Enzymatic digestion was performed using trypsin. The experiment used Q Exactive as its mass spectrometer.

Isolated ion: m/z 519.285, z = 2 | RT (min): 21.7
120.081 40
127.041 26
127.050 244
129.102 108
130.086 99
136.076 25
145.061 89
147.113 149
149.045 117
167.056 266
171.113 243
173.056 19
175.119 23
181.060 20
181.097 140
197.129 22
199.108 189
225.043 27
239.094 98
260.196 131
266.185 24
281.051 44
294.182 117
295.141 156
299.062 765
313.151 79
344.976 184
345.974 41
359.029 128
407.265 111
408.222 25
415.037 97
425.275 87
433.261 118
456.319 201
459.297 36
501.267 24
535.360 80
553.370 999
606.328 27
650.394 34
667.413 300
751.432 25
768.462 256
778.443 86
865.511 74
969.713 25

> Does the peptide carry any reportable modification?
The answer is no.

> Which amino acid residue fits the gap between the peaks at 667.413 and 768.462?
Spacing 101.049 -> threonine (T), residue mass 101.048.

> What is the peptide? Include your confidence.
GDPTNPPVLK
Reliability: firm

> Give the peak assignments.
{"y1-H2O": 129.102, "y1-NH3": 130.086, "a2": 145.061, "y1": 147.113, "PT-CO internal": 171.113, "b2": 173.056, "PT-H2O internal": 181.097, "PV internal": 197.129, "PT internal": 199.108, "y2": 260.196, "PPV internal": 294.182, "PTN-H2O internal": 295.141, "PTN internal": 313.151, "PPVL internal": 407.265, "NPPV internal": 408.222, "y8²⁺": 433.261, "y4": 456.319, "y5": 553.370, "PTNPPV internal": 606.328, "y6": 667.413, "y7-NH3": 751.432, "y7": 768.462, "y8": 865.511}

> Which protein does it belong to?
Exo-beta-1,3-glucanase, putative (AFUA_3G07520, Q4WWY2, Aspergillus fumigatus), residues 183 to 192.

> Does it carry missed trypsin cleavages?
Zero.

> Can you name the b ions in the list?
b2.